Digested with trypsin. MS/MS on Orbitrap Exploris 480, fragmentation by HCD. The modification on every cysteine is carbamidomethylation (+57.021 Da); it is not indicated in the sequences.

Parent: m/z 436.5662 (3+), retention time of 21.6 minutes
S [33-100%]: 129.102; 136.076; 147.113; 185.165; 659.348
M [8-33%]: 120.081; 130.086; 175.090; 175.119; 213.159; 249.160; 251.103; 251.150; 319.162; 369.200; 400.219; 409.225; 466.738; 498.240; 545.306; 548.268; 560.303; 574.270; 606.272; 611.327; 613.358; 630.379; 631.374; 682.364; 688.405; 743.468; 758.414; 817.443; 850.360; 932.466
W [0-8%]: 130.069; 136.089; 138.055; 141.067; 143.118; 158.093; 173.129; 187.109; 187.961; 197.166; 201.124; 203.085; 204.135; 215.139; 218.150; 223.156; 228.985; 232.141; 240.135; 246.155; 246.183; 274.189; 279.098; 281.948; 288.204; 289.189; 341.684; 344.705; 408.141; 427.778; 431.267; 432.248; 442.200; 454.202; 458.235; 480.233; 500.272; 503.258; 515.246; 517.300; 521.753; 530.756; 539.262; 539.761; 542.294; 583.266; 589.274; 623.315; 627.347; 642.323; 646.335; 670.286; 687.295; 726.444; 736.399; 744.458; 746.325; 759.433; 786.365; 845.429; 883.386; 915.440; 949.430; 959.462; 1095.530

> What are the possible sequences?
VIYDEKENAVK
Match probability: 99%
Alternatives: none found

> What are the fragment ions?
y1: 147.113
y2: 246.183
y4: 431.267
y5: 560.303
y6: 688.405
y6(2+): 344.705
y7: 817.443
y7(2+): 409.225
y8: 932.466
y8(2+): 466.738
y9: 1095.530
y9(2+): 548.268
b2: 213.159
y1-H2O: 129.102
y1-NH3: 130.086
y5-H2O: 542.294
y7-H2O(2+): 400.219
y8-NH3: 915.440
y9-H2O(2+): 539.262
y9-NH3(2+): 539.761
a2: 185.165
int(YD-CO): 251.103
int(YD): 279.098
int(YDE): 408.141
imm. Y: 136.076
Further peaks fit a co-eluting peptide: MAM[+15.9949]NYAIEHGR, charge 3, m/z 436.87; its peaks: y1 175.119, b2 203.085, y2 232.141, y3 369.200, y4 498.240, y5 611.327, y6 682.364, y7 845.429